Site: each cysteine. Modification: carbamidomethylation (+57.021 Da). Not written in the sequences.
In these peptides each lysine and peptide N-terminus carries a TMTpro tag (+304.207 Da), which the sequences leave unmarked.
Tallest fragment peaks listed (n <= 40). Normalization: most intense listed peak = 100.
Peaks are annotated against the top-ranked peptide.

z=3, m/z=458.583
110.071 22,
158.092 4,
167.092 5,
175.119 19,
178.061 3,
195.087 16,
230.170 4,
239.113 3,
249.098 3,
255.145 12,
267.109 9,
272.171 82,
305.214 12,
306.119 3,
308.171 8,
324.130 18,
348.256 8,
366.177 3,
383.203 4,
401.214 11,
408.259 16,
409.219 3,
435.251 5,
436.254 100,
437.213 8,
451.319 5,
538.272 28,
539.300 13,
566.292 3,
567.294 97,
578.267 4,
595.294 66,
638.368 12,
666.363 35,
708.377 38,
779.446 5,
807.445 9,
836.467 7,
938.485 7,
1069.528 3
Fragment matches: immonium H at 110.071, y1-NH3 at 158.092, int(GH-CO) at 167.092, y1 at 175.119, int(GH) at 195.087, int(HE-CO) at 239.113, int(HE-H2O) at 249.098, y2-NH3 at 255.145, int(HE) at 267.109, y2 at 272.171, intact tag at 305.214, int(GHE-H2O) at 306.119, int(LGH) at 308.171, int(GHE) at 324.130, y3-H2O at 383.203, y3 at 401.214, a1 at 408.259, b1 at 436.254, int(LGHE) at 437.213, y4 at 538.272, a2 at 539.300, b2 at 567.294, y5-NH3 at 578.267, y5 at 595.294, a3 at 638.368, b3 at 666.363, y6 at 708.377, b4 at 779.446, y7 at 807.445, b5 at 836.467, y8 at 938.485
First choice: MMVLGHEPR 99%
Matched intensity: 95%
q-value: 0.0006
Taxon: Mus musculus
Precursor neutral mass: 1372.727 Da
Peptide ends: one end was not made by the enzyme
Order not shown by the fragments: none

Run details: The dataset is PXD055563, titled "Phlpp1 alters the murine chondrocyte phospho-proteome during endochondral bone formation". The sample comes from Mus musculus. Conditions of this sample: material: chondrocytes; extract: total protein (unenriched); fraction: 11. Peptides were produced with trypsin as the protease. Data acquired on Orbitrap Fusion Lumos.